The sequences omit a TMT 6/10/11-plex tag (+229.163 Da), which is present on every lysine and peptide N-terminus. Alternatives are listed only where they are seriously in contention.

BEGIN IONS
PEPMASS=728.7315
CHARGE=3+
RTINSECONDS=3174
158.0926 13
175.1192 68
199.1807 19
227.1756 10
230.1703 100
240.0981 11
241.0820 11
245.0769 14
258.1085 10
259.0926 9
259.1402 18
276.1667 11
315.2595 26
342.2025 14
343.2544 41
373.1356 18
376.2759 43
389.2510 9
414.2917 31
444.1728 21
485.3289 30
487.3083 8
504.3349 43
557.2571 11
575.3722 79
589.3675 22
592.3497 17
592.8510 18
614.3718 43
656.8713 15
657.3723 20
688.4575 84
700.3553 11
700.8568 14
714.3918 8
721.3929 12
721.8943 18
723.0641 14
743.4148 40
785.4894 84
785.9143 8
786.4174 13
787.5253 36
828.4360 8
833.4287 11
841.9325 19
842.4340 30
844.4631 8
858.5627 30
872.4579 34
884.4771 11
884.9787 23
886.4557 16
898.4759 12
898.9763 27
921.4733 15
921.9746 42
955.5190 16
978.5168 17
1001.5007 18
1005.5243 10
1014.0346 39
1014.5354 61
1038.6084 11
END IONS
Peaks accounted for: y1+ at 175.1192; y2+ at 276.1667; y3+ at 389.2510; y5+ at 589.3675; y7+ at 785.4894; y10++ at 592.3497; y11++ at 656.8713; y12++ at 721.3929; y13++ at 785.9143; y16++ at 921.4733; b1+ at 343.2544; b2+ at 414.2917; b3+ at 485.3289; b4+ at 614.3718; b5+ at 743.4148; b6+ at 872.4579; b7+ at 1001.5007; b10++ at 700.3553; b13++ at 841.9325; b14++ at 898.4759; y1-NH3+ at 158.0926; y2-NH3+ at 259.1402; y9-NH3+ at 1038.6084; a1+ at 315.2595; a6+ at 844.4631; precursor-NH3+++ at 723.0641; int LL-CO at 199.1807; int LL at 227.1756; int EQ-H2O at 240.0981; int EE-H2O at 241.0820; int EQ at 258.1085; int EE at 259.0926; cleaved tag at 230.1703; y10++ isotope at 592.8510; y11++ isotope at 657.3723; b10++ isotope at 700.8568; y12++ isotope at 721.8943; y13++ isotope at 786.4174; b13++ isotope at 842.4340
Suggested sequence: LAAEEEEQNRPVSLLTR
P(correct): 99%
PTMs: only the fixed ones
Mass error: -1.0 ppm
Matched intensity: 57%
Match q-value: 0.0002
From protein: Neurotactin (Nrt, P23654)
Location: 298-314
Organism: Drosophila melanogaster
Order taken from the database: Q8-R10, P11-V12

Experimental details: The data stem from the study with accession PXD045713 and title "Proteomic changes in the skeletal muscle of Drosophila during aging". Taxon: Drosophila melanogaster. The sample: run type: fraction series; strain: w1118; material: thorax (skeletal muscle), male; mixed conditions: age 1 week and 8 weeks; fraction: 11. The protease used was trypsin. Spectra from Orbitrap Fusion, fragmentation method HCD.